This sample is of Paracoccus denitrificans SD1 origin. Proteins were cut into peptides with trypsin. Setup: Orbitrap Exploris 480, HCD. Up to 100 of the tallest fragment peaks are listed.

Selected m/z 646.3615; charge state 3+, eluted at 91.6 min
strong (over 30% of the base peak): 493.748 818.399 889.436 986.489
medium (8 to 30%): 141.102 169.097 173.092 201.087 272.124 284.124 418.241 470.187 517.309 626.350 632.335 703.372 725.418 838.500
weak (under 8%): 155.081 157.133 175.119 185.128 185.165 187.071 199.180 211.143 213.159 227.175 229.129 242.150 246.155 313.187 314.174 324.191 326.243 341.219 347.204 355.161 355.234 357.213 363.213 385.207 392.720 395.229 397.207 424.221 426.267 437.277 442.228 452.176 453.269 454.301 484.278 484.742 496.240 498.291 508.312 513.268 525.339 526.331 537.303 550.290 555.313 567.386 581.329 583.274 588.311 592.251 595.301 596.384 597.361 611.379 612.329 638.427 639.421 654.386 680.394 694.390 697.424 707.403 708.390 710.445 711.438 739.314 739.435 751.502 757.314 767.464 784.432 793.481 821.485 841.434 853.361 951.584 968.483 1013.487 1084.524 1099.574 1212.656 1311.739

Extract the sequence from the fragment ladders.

The precursor at m/z 646.3615, charge 3+, has a neutral mass of 1936.063 Da.

Stepping through the y ions from the C-terminus, beginning from water plus a proton (19.018):
y1 175.119: +156.101 = R
y2 246.155: +71.036 = A
y3 347.204: +101.049 = T
y4 418.241: +71.037 = A
y5 517.309: +99.068 = V
y6 632.335: +115.026 = D
y7 703.372: +71.037 = A
y8 818.399: +115.027 = D
y9 889.436: +71.037 = A
y10 986.489: +97.053 = P
y11 1099.574: +113.085 = L/I
y12 1212.656: +113.082 = L/I
Step from the final y ion to the whole peptide (MH+): 724.41 = a gap (residues unknown)

b series (read from the N-terminus; start 1.007, a proton):
b2 201.087: +200.080 = maybe A + E, or C + P; order not shown
b3 272.124: +71.037 = A
b4 385.207: +113.083 = L/I
b5 513.268: +128.061 = Q
b6 626.350: +113.082 = L/I
b7 725.418: +99.068 = V
b8 838.500: +113.082 = L/I
b9 951.584: +113.084 = L/I

Combined: [gap 200.080]ALQLVLLPADADVATAR. These steps give only the mass of each gap. Leu and Ile weigh the same, so both are written L.

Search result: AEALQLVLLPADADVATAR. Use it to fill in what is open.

The gap of 200.080 is AE, calculated 200.080.
Peptide mass: 1936.063 Da (calculated).

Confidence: very high
Annotated peaks: 141.10 internal-PA-CO, 157.13 internal-AL-CO, 169.10 internal-PA, 173.09 a(2), 175.12 y(1), 185.13 internal-AL, 185.17 internal-LV-CO, 187.07 internal-AD, 199.18 internal-LL-CO, 201.09 b(2), 211.14 internal-LP, 213.16 internal-LV, 227.18 internal-LL, 229.13 y(2)-NH3, 242.15 internal-LQ, 246.16 y(2), 272.12 b(3), 284.12 internal-PAD, 313.19 internal-ALQ, 326.24 internal-LVL, 341.22 internal-QLV, 347.20 y(3), 355.16 internal-PADA, 355.23 internal-LQL, 357.21 a(4), 385.21 b(4), 397.21 internal-LPAD, 418.24 y(4), 426.27 internal-ALQL, 442.23 internal-EALQ, 454.30 internal-LQLV, 470.19 internal-PADAD, 484.74 y(10)-H2O²⁺, 493.75 y(10)²⁺, 496.24 b(5)-NH3, 513.27 b(5), 517.31 y(5), 550.29 y(11)²⁺, 626.35 b(6), 632.34 y(6), 697.42 a(7), 703.37 y(7), 707.40 b(7)-H2O, 708.39 b(7)-NH3, 725.42 b(7), 818.40 y(8), 838.50 b(8), 889.44 y(9), 951.58 b(9), 968.48 y(10)-H2O, 986.49 y(10), 1099.57 y(11), 1212.66 y(12)